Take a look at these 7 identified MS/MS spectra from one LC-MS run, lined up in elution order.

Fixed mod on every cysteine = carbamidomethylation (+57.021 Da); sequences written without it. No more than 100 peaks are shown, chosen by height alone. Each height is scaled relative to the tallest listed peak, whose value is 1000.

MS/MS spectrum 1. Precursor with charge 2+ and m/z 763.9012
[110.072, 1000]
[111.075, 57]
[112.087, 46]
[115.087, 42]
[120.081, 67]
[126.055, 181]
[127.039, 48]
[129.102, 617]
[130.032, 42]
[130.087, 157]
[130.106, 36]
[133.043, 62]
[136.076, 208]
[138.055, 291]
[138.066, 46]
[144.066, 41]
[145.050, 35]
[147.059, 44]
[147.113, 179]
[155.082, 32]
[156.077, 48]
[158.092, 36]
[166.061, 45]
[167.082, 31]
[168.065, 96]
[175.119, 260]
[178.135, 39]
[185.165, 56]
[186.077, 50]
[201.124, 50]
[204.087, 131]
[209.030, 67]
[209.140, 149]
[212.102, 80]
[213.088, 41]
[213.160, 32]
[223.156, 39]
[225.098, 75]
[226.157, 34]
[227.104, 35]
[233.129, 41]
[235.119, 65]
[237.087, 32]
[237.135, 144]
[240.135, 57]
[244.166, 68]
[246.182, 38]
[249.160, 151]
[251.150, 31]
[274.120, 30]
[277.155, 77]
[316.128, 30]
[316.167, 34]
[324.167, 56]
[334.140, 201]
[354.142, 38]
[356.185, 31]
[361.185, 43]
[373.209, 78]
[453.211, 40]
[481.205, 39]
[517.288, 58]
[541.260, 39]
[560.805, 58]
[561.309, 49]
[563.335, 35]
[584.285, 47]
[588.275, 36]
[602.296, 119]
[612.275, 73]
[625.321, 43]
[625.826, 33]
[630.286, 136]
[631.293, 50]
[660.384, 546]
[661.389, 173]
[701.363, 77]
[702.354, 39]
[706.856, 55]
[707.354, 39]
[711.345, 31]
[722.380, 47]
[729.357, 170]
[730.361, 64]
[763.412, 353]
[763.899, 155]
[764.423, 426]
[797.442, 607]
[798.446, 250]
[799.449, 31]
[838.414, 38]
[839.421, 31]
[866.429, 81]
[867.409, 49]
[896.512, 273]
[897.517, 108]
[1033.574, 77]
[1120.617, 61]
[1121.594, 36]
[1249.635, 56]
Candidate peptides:
  LYESHVHPFAVAR via the M+1 peak, probability 0.99
Formula: C71H104N20O18
Annotated peaks:
mz,ion
110.072,immonium H
797.442,y_7
660.384,y_6
896.512,y_8
175.119,y_1
798.446,y_7 isotope
136.076,immonium Y
661.389,y_6 isotope
729.357,b_6
249.160,a_2
209.140,int HV-CO
237.135,int HV
630.286,b_5
602.296,a_5
897.517,y_8 isotope
701.363,a_6
277.155,b_2
1033.574,y_9
225.098,int SH
612.275,b_5-H2O
120.081,immonium F
235.119,int HP
730.361,b_6 isotope
560.805,y_10++
517.288,y_9++
111.075,immonium H isotope
1249.635,y_11
324.167,int SHV
706.856,y_12++
631.293,b_5 isotope
561.309,y_10++ isotope
112.087,immonium R-NH3
625.321,y_11++
453.211,int ESHV
707.354,y_12++ isotope
354.142,int ESH
158.092,y_1-NH3
563.335,y_5
316.167,int PFA
625.826,y_11++ isotope
799.449,y_7 2nd isotope
711.345,b_6-H2O

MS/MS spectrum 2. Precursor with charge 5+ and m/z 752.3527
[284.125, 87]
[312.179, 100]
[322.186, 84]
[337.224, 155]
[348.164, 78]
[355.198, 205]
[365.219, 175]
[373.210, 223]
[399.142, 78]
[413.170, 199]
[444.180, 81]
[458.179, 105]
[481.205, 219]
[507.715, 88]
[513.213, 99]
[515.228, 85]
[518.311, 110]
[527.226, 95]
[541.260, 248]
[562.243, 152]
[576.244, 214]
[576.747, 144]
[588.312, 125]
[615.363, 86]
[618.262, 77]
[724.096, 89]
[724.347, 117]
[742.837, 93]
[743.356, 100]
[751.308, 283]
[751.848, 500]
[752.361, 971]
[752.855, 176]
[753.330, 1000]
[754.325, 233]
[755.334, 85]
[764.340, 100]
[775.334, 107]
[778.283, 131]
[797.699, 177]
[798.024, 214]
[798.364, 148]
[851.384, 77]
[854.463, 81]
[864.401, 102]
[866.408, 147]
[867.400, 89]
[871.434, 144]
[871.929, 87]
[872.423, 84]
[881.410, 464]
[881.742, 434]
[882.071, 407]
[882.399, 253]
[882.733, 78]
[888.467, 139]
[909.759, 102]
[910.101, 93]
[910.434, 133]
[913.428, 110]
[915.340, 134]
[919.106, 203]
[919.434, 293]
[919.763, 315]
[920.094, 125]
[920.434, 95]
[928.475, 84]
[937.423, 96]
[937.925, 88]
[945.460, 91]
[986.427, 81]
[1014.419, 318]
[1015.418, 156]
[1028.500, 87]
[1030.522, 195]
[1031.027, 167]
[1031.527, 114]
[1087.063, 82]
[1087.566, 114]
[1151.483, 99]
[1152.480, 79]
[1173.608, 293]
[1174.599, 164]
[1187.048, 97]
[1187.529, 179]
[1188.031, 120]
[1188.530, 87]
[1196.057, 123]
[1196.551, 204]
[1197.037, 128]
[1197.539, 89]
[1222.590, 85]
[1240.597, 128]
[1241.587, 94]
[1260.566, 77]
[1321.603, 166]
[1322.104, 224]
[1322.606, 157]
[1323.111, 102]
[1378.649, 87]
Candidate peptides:
  HVEDHCHVHPDADGYRPPVATPPGIHIPEKCGY, probability 0.90
Formula: C165H241N49O49S2
Mass error: -1.1 ppm
Annotated peaks:
mz,ion
881.410,b_24+++
881.742,b_24+++ isotope
882.071,b_24+++ 2nd isotope
1014.419,b_8
919.763,b_25+++ 2nd isotope
919.434,b_25+++ isotope
882.399,b_24+++ 3rd isotope
1322.104,b_24++ isotope
481.205,b_4
576.244,b_9++
355.198,int PEK
1196.551,b_21++ isotope
919.106,b_25+++
1187.529,b_21-NH3++
797.699,b_21+++
365.219,int PPVA
1321.603,b_24++
1322.606,b_24++ 2nd isotope
1015.418,b_8 isotope
866.408,y_7
576.747,b_9++ isotope
915.340,b_7
778.283,b_6
920.094,b_25+++ 3rd isotope
1196.057,b_21++
1188.031,b_21-NH3++ isotope
518.311,int PGIHI
458.179,b_7++
1323.111,b_24++ 3rd isotope
1151.483,b_9
1187.048,b_21-H2O++
527.226,y_4
507.715,b_8++
284.125,int PDA
1188.530,b_21-NH3++ 2nd isotope
615.363,int PPGIHI
515.228,int PEKC
986.427,y_8-NH3
1152.480,b_9 isotope
348.164,b_3-H2O
618.262,b_5

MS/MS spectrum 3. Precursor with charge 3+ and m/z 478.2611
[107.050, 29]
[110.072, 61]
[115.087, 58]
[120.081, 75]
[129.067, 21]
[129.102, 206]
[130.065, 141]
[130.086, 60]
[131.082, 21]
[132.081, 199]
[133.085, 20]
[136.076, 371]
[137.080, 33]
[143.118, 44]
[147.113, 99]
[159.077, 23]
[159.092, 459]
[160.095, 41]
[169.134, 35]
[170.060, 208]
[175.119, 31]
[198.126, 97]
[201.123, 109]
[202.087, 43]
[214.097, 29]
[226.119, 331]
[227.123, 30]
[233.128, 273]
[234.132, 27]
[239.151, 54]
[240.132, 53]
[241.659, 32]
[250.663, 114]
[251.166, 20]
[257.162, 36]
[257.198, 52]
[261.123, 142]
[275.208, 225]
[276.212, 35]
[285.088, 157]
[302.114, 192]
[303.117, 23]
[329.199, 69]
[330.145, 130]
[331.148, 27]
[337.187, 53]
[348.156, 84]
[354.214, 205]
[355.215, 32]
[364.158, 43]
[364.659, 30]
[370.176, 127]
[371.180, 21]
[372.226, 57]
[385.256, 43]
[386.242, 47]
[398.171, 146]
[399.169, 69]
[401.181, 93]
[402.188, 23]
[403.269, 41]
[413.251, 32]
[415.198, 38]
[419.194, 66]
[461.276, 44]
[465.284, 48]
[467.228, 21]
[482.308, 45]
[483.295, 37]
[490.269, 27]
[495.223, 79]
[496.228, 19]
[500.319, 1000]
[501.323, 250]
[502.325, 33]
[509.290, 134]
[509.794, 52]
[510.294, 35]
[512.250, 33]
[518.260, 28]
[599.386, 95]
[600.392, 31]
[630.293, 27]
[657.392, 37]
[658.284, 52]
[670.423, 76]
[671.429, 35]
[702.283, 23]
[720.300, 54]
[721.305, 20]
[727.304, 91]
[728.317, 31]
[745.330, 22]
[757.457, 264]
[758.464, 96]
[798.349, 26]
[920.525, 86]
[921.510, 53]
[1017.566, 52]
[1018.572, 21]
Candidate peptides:
  WDIPYSAVPQKK via the M+1 peak, probability 0.99
Formula: C68H102N16O18
Species: Trichuris suis
Annotated peaks:
mz,ion
500.319,y_4
159.092,immonium W
136.076,immonium Y
226.119,int PQ
233.128,int PY-CO
757.457,y_7
501.323,y_4 isotope
275.208,y_2
129.102,y_1-H2O
354.214,int PQK
302.114,b_2
261.123,int PY
509.290,y_9++
330.145,int PYS-H2O
250.663,y_4++
147.113,y_1
198.126,int PQ-CO
758.464,y_7 isotope
599.386,y_5
920.525,y_8
348.156,int PYS
670.423,y_6
419.194,int PYSA
130.086,y_1-NH3
1017.566,y_9
509.794,y_9++ isotope
257.198,y_2-H2O
386.242,y_3-NH3
482.308,y_4-H2O
385.256,y_3-H2O
403.269,y_3
160.095,immonium W isotope
415.198,b_3
483.295,y_4-NH3
257.162,int QK
276.212,y_2 isotope
510.294,y_9++ 2nd isotope
671.429,y_6 isotope
137.080,immonium Y isotope
502.325,y_4 2nd isotope
512.250,b_4
355.215,int PQK isotope
600.392,y_5 isotope
227.123,int PQ isotope
518.260,int PYSAV
234.132,int PY-CO isotope
331.148,int PYS-H2O isotope
303.117,b_2 isotope
159.077,int SA
1018.572,y_9 isotope
131.082,int SA-CO
251.166,y_4++ isotope

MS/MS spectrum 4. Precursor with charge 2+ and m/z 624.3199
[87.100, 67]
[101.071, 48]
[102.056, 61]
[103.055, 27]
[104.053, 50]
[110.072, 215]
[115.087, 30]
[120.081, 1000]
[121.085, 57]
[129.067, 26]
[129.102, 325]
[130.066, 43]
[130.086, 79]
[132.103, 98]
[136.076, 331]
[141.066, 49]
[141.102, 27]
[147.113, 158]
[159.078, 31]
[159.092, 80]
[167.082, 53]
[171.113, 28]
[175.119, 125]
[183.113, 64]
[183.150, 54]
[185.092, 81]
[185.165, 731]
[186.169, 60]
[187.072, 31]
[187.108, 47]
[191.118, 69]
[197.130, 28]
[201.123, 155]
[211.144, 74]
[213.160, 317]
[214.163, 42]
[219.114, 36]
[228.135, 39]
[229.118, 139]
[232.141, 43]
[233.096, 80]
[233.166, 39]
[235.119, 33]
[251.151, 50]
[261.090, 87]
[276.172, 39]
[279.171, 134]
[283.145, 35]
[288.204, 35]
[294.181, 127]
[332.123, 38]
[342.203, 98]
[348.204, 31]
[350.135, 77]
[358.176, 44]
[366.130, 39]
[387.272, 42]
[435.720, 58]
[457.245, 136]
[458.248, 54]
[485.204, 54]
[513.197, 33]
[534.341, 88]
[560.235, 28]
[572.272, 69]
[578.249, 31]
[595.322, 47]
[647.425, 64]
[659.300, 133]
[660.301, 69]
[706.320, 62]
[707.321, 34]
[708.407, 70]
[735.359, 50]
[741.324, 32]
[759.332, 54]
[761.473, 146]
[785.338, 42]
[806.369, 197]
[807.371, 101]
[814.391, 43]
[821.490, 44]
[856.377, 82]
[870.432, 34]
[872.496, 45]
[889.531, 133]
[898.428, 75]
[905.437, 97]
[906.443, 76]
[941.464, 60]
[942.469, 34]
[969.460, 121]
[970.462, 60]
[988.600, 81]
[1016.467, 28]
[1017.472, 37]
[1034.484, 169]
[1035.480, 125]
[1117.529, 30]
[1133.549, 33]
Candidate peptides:
  IVEVFSDYFK via the M+1 peak, probability 0.99
Formula: C61H87N11O17
Species: Trichuris suis
Annotated peaks:
mz,ion
120.081,immonium F
185.165,a_2
136.076,immonium Y
129.102,y_1-H2O
213.160,b_2
806.369,y_6
1034.484,y_8
147.113,y_1
201.123,int VE-CO
229.118,int VE
457.245,y_3
659.300,y_5
294.181,y_2
1035.480,y_8 isotope
807.371,y_6 isotope
342.203,b_3
905.437,y_7
130.086,y_1-NH3
350.135,int FSD
906.443,y_7 isotope
660.301,y_5 isotope
572.272,y_4
102.056,immonium E
186.169,a_2 isotope
121.085,immonium F isotope
458.248,y_3 isotope
214.163,b_2 isotope
366.130,int SDY
276.172,y_2-H2O
332.123,int FSD-H2O
1017.472,y_8-H2O isotope
1133.549,y_9
513.197,int FSDY
1016.467,y_8-H2O

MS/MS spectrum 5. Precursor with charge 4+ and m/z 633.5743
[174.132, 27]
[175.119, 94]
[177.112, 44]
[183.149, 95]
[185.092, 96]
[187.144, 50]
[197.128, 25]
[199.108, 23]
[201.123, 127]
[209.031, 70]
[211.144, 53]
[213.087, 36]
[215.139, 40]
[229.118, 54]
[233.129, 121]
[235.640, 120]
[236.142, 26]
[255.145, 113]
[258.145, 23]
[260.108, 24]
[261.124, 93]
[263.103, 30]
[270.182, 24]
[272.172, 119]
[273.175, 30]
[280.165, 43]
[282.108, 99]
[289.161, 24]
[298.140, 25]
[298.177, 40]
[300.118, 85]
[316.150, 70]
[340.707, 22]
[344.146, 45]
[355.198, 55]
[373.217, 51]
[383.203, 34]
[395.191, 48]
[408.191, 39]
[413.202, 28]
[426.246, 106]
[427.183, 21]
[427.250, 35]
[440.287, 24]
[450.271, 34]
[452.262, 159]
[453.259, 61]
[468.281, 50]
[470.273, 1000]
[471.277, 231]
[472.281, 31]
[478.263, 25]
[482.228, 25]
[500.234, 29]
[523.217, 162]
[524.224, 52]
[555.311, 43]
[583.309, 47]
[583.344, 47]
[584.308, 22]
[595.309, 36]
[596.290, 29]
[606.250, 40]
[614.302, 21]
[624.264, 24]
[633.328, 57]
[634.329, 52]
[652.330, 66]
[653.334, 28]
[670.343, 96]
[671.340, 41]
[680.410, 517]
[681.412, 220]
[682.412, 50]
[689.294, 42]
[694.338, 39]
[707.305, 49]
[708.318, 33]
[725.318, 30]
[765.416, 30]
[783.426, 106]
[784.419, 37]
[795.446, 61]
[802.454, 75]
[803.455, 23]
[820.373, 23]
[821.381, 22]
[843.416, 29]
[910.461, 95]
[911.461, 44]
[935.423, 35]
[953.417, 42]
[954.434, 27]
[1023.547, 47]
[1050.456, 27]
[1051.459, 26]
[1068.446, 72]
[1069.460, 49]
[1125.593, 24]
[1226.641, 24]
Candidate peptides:
  SIDPSIGLPYFDTTLDDPLPTPR via the M+1 peak, probability 0.99
Formula: C115H176N26O38
Species: Trichuris suis
Annotated peaks:
mz,ion
470.273,y_4
680.410,y_6
471.277,y_4 isotope
681.412,y_6 isotope
523.217,int PYFD
452.262,y_4-H2O
201.123,b_2
233.129,int PY-CO
235.640,y_4++
272.172,y_2
255.145,y_2-NH3
783.426,b_8
282.108,int DPS-H2O
670.343,b_7
185.092,int PS
183.149,int LP-CO
910.461,y_8
175.119,y_1
261.124,int PY
300.118,int DPS
316.150,b_3
652.330,b_7-H2O
795.446,y_7
633.328,prec++++
355.198,int PSIG
229.118,int ID
211.144,int LP
524.224,int PYFD isotope
373.217,y_3
187.144,int TL-CO
682.412,y_6 2nd isotope
468.281,int PSIGL
395.191,b_4-H2O
1023.547,y_9
344.146,int LDD
911.461,y_8 isotope
280.165,int PSI-H2O
671.340,b_7 isotope
298.177,int PSI
215.139,int TL
408.191,int PYF
595.309,b_6-H2O
213.087,int DP
472.281,y_4 2nd isotope
725.318,int PYFDTT
765.416,b_8-H2O
273.175,y_2 isotope
263.103,int FD
500.234,b_5
653.334,b_7-H2O isotope
413.202,b_4
236.142,y_4++ isotope
298.140,b_3-H2O
197.128,int TL-H2O
482.228,b_5-H2O
624.264,int PYFDT
199.108,int PT
258.145,int SIG
340.707,y_6++

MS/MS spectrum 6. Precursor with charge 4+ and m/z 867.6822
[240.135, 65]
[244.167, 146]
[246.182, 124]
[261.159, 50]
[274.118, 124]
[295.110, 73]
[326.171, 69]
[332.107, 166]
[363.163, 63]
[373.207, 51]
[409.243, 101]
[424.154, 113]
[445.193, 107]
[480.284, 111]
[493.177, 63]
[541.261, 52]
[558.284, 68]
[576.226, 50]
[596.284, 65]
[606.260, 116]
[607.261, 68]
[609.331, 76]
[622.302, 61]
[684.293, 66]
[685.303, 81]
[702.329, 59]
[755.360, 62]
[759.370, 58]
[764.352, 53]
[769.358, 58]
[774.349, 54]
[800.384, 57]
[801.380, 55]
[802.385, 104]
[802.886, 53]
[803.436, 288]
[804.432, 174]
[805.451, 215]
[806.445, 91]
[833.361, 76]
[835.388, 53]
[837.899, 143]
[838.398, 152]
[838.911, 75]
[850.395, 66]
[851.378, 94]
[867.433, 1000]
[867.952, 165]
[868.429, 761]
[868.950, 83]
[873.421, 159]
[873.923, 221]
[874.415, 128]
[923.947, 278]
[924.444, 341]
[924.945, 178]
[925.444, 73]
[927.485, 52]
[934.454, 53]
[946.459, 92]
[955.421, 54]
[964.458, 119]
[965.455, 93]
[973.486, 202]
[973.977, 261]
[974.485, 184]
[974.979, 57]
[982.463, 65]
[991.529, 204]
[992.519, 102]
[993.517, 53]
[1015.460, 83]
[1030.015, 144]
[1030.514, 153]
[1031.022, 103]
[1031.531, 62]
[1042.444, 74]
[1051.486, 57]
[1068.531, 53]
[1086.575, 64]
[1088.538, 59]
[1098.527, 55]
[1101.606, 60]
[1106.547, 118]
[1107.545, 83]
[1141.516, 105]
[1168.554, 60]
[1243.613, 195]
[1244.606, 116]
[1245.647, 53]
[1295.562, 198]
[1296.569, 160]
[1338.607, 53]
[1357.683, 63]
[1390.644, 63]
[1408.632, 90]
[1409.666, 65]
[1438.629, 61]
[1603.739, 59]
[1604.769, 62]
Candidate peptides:
  GSFACAGSLLSEDIIVTAASCLHDWPVEAYVK via the M+1 peak, probability 0.90
Formula: C154H236N38O49S2
Annotated peaks:
mz,ion
924.444,y_16++ isotope
923.947,y_16++
873.923,y_15++ isotope
805.451,y_7
991.529,y_8
973.486,y_17++
1295.562,b_13
1243.613,y_10
924.945,y_16++ 2nd isotope
332.107,int SED
1296.569,b_13 isotope
873.421,y_15++
1030.514,y_18++ isotope
838.398,y_14++ isotope
1030.015,y_18++
837.899,y_14++
274.118,b_3-H2O
246.182,y_2
964.458,b_10
1106.547,y_9
1244.606,y_10 isotope
480.284,y_4
445.193,int LSED
802.385,y_13++
1031.022,y_18++ 2nd isotope
409.243,y_3
851.378,b_9
965.455,b_10 isotope
946.459,b_10-H2O
1408.632,b_14
1107.545,y_9 isotope
833.361,b_9-H2O
609.331,y_5
925.444,y_16++ 3rd isotope
326.171,int PVE
1086.575,y_19++
1390.644,b_14-H2O
363.163,b_4
1031.531,y_18++ 3rd isotope
622.302,y_10++
1088.538,y_9-H2O
1603.739,y_13
1051.486,b_11
802.886,y_13++ isotope
576.226,b_6-H2O

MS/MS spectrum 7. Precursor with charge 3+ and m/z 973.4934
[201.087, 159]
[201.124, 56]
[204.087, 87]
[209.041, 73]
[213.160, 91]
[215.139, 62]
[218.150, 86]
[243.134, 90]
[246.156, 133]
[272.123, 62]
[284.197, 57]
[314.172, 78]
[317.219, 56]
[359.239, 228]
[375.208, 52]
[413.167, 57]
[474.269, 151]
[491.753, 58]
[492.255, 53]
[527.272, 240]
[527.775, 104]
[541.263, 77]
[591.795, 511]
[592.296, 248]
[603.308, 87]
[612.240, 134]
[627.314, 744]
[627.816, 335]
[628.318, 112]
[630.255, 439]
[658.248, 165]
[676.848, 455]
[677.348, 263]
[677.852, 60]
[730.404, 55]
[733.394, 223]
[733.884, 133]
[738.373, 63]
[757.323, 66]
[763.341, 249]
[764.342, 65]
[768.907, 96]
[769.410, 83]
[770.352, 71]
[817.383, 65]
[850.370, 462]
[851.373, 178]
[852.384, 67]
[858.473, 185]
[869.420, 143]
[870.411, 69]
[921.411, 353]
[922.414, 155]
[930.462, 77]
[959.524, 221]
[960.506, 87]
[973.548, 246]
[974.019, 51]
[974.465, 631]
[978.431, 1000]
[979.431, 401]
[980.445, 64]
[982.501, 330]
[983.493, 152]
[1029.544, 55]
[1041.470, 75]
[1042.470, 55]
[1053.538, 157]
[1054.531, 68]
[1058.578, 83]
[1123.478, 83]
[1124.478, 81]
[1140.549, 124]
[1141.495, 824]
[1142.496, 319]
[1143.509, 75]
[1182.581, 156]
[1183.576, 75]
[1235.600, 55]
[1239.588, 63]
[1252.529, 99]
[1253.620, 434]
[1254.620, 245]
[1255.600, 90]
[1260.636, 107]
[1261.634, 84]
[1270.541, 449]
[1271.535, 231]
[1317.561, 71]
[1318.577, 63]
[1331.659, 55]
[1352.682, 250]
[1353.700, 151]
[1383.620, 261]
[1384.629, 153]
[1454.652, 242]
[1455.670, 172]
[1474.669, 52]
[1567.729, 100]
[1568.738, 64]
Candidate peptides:
  WIN[+0.9840]GTMLLVNSDELASDVTGAEALLER, probability 0.90
Formula: C126H204N32O45S
Mass error: +7.0 ppm
Species: Trichuris suis
Annotated peaks:
mz,ion
959.524,y_9
858.473,y_8
1260.636,y_12
1261.634,y_12 isotope
1058.578,y_10
930.462,b_8
817.383,b_7
1331.659,y_13
730.404,y_6
1029.544,b_9
1474.669,b_13

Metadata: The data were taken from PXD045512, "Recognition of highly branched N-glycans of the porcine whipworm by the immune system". Sample origin: Trichuris suis. The digest was prepared with trypsin. What were the spectra measured on? Q Exactive.